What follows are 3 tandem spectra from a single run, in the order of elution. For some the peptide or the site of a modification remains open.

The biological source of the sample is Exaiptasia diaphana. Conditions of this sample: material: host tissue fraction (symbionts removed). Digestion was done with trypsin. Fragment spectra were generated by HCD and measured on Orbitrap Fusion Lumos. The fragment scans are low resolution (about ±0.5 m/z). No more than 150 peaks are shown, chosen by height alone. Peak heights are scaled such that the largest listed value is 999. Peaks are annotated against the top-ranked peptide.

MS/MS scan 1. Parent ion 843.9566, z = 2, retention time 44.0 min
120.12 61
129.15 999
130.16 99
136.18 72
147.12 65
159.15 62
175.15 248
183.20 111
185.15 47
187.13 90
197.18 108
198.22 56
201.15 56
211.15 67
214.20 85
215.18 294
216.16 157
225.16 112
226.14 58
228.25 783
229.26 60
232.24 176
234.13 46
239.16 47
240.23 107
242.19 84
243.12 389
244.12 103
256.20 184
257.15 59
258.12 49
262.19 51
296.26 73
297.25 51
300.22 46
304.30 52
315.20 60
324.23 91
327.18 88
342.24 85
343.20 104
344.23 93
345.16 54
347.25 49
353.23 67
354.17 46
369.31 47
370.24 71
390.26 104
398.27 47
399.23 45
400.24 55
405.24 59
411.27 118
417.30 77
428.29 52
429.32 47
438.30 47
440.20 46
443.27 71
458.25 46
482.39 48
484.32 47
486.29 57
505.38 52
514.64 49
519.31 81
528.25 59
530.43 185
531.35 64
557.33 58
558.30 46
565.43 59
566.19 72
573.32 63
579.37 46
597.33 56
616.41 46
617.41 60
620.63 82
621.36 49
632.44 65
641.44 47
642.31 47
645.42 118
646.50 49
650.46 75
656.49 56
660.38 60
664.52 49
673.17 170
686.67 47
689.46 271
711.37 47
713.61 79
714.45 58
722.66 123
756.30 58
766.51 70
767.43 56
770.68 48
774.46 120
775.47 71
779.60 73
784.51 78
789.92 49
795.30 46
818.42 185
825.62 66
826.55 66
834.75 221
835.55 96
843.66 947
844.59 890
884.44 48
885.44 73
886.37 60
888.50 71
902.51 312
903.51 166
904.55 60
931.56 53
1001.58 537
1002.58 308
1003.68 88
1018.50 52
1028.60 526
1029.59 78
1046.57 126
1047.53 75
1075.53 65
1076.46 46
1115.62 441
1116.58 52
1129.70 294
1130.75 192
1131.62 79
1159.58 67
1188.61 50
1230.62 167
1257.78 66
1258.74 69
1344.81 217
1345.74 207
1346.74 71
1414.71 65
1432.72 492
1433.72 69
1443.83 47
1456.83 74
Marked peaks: 175.15 [y1], 304.30 [y2], 417.30 [y3], 530.43 [y4], 645.42 [y5], 774.46 [y6], 902.51 [y7], 1001.58 [y8], 1129.70 [y9], 1257.78 [y10], 1344.81 [y11], 673.17 [y11++], 1443.83 [y12], 722.66 [y12++], 243.12 [b2], 342.24 [b3], 429.32 [b4], 557.33 [b5], 784.51 [b7], 400.24 [y3-NH3], 885.44 [y7-NH3], 225.16 [b2-H2O], 324.23 [b3-H2O], 411.27 [b4-H2O], 766.51 [b7-H2O], 215.18 [a2], 834.75 [precursor-H2O++], 531.35 [y4 iso1], 646.50 [y5 iso1], 775.47 [y6 iso1], 903.51 [y7 iso1], 1002.58 [y8 iso1], 1130.75 [y9 iso1], 1345.74 [y11 iso1]
Assignment: ELVSQKVQEDLLER isolated at M+1
Confidence: very high, 99%

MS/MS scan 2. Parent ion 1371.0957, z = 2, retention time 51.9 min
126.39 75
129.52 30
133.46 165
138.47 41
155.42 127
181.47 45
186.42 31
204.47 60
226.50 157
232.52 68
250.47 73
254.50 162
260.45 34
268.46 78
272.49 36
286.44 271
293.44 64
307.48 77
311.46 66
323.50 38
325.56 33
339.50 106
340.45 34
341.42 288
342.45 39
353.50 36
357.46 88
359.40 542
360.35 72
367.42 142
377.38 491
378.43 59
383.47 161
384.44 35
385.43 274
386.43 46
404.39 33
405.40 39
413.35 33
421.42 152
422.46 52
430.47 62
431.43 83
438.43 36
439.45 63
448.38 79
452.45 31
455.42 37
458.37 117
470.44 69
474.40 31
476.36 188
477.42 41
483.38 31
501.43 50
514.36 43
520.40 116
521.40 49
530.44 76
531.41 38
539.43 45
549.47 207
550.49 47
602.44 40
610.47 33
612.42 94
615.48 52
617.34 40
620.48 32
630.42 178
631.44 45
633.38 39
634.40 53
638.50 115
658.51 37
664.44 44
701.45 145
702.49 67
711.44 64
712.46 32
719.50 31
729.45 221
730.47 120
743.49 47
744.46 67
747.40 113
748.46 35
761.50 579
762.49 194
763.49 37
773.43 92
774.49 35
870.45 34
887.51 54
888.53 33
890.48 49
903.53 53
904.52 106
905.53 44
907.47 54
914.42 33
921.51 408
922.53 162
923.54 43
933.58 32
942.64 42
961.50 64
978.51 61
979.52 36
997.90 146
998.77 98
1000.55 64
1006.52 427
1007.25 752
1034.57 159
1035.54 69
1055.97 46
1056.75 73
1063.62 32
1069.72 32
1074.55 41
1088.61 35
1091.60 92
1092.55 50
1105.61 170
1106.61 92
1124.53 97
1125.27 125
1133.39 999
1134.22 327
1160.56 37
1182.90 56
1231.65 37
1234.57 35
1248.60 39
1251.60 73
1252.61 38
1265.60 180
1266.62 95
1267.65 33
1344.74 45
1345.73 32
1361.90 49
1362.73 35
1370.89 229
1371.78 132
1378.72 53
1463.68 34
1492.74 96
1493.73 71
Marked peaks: 421.42 [y3], 549.47 [y4], 664.44 [y5], 761.50 [y6], 921.51 [y7], 1034.57 [y8], 1105.61 [y9], 1265.60 [y10], 1378.72 [y11], 1492.74 [y12], 1006.52 [y17++], 1133.39 [y20++], 377.38 [b3], 476.36 [b4], 630.42 [b6], 729.45 [b7], 743.49 [y6-H2O], 744.46 [y6-NH3], 903.53 [y7-H2O], 904.52 [y7-NH3], 1088.61 [y9-NH3], 458.37 [b4-H2O], 612.42 [b6-H2O], 711.44 [b7-H2O], 1344.74 [b13-H2O], 448.38 [a4], 602.44 [a6], 701.45 [a7], 942.64 [a10], 378.43 [b3 iso1], 422.46 [y3 iso1], 477.42 [b4 iso1], 550.49 [y4 iso1], 631.44 [b6 iso1], 730.47 [b7 iso1], 762.49 [y6 iso1], 905.53 [y7-NH3 iso1], 922.53 [y7 iso1], 1035.54 [y8 iso1], 1106.61 [y9 iso1], 1266.62 [y10 iso1], 1493.73 [y12 iso1]
Assignment: ESC(+57.02)VPGVPSGYDNLC(+57.02)ALC(+57.02)PDKNC(+57.02)K isolated at M+1
Confidence: very high, 99%

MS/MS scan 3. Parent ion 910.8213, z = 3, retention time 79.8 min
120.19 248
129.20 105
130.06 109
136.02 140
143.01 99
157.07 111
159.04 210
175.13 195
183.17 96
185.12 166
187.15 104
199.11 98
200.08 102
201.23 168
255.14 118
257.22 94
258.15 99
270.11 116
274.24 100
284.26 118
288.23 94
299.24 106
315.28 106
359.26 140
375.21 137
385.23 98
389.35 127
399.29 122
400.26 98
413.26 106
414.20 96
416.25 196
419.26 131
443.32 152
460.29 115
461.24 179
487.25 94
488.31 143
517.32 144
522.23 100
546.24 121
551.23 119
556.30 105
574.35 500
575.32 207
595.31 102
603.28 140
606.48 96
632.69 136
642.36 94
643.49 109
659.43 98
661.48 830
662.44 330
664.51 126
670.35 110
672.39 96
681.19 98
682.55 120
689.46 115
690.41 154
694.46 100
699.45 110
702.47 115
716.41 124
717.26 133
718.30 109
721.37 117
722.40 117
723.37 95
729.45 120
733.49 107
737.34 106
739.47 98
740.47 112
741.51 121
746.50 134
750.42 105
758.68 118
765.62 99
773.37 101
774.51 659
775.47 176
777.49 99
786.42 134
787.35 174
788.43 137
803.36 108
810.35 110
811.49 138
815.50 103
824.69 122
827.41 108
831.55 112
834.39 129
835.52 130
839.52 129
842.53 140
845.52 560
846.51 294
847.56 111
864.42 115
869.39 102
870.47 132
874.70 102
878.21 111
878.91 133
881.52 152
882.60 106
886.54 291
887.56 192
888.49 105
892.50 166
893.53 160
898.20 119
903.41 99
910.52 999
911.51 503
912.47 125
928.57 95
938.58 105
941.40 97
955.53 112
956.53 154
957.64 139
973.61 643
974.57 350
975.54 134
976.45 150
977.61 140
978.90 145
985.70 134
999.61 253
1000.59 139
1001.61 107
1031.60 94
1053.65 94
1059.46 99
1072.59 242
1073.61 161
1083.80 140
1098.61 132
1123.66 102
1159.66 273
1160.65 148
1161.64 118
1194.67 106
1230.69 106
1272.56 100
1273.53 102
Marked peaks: 175.13 [y1], 288.23 [y2], 359.26 [y3], 416.25 [y4], 517.32 [y5], 574.35 [y6], 661.48 [y7], 774.51 [y8], 845.52 [y9], 973.61 [y10], 1072.59 [y11], 1159.66 [y12], 1230.69 [y13], 729.45 [y15++], 815.50 [y17++], 185.12 [b2], 488.31 [b5], 603.28 [b6], 690.41 [b7], 787.35 [b8], 886.54 [b9], 999.61 [b10], 1272.56 [b13], 750.42 [b15++], 399.29 [y4-NH3], 556.30 [y6-H2O], 955.53 [y10-H2O], 956.53 [y10-NH3], 672.39 [b7-H2O], 120.19 [F immonium], 575.32 [y6 iso1], 662.44 [y7 iso1], 775.47 [y8 iso1], 846.51 [y9 iso1], 887.56 [b9 iso1], 974.57 [y10 iso1], 1000.59 [b10 iso1], 1073.61 [y11 iso1], 1160.65 [y12 iso1]
Assignment: LAFGVDSPVITN(+0.98)GLNASVQAISGTGALR isolated at M+1
Confidence: moderate, 75%
Also possible: LAFGVDSPVITNGLN(+0.98)ASVQAISGTGALR isolated at M+1 - very low, 10%